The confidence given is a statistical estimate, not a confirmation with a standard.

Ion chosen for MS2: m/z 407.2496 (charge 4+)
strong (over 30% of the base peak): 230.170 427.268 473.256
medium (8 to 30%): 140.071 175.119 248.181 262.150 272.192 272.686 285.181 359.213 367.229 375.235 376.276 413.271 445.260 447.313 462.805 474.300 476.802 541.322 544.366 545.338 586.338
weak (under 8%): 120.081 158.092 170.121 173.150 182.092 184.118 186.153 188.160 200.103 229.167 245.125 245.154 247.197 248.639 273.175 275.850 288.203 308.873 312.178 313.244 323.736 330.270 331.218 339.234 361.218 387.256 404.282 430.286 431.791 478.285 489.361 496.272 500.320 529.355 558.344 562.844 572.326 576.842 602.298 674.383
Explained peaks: 175.119 is y1 +R, 262.150 is y2 +S, 375.235 is y3 +L, 474.300 is y4 +V, 545.338 is y5 +A, 273.175 is y5²⁺, 674.383 is y6 +E, 367.229 is b1 +(tmt)-H, 184.118 is b1²⁺, 496.272 is b2 +E, 248.639 is b2²⁺, 427.268 is b3²⁺ +K(tmt), 285.181 is b3³⁺, 476.802 is b4²⁺ +V, 541.322 is b5²⁺ +E, 361.218 is b5³⁺, 576.842 is b6²⁺ +A, 158.092 is y1-NH3, 245.125 is y2-NH3, 339.234 is a1, 230.170 is tag ion
Best match: (tmt)-HEK(tmt)VEAVLSR (almost certain)
Precursor error: +1.6 ppm
Share of listed intensity explained: 45%
Bonds covered: 9 of 9
Precursor neutral mass: 1624.969 Da
Order not fixed by the main ion series: none

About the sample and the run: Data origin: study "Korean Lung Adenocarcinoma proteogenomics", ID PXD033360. The sample under study is from Homo sapiens. The sample: material: lung tissue; clinical group: never-smoker lung adenocarcinoma without EGFR or ALK alteration; extract: tryptic peptides, high-pH reversed-phase fraction, global proteome; fraction: 9. Digest: trypsin. The mass spectrometer used was Q Exactive, with HCD as the fragmentation method.